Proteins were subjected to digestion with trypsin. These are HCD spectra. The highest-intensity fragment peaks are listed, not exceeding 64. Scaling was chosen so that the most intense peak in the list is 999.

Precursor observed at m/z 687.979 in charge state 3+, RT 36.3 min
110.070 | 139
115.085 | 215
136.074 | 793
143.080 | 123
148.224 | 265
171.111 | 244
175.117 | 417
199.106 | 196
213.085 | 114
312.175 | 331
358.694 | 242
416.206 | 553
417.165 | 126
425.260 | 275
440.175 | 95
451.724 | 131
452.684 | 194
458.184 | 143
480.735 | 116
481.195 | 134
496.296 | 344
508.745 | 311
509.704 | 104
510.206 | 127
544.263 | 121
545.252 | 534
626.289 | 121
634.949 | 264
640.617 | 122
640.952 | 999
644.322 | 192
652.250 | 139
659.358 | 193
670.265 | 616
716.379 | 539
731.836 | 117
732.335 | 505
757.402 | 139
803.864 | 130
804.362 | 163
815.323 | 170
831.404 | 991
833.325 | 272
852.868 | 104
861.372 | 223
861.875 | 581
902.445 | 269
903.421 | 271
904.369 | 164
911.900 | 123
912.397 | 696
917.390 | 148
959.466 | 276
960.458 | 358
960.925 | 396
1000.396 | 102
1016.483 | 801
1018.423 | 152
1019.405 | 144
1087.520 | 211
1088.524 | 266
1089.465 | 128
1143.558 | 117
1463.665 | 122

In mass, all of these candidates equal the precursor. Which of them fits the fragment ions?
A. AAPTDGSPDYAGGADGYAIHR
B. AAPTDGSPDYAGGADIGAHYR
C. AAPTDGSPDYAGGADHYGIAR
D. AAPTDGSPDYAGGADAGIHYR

Candidate A: AAPTDGSPDYAGGADGYAIHR.

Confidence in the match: 0.99
Peak assignments: y1 = 175.117 | y2 = 312.175 | y3 = 425.260 | y4 = 496.296 | y5 = 659.358 | y6 = 716.379 | y6²⁺ = 358.694 | y7 = 831.404 | y7²⁺ = 416.206 | y8 = 902.445 | y8²⁺ = 451.724 | y9 = 959.466 | y10 = 1016.483 | y10²⁺ = 508.745 | y11 = 1087.520 | y11²⁺ = 544.263 | y14²⁺ = 731.836 | y16²⁺ = 803.864 | y17²⁺ = 861.372 | y18²⁺ = 911.900 | y19³⁺ = 640.617 | b2 = 143.080 | y17-NH3²⁺ = 852.868 | a2 = 115.085 | int. PT-CO = 171.111 | int. PT = 199.106 | int. PD = 213.085 | int. PTDGS = 458.184 | imm. H = 110.070 | imm. Y = 136.074 | y16²⁺ iso1 = 804.362 | y11 iso1 = 1088.524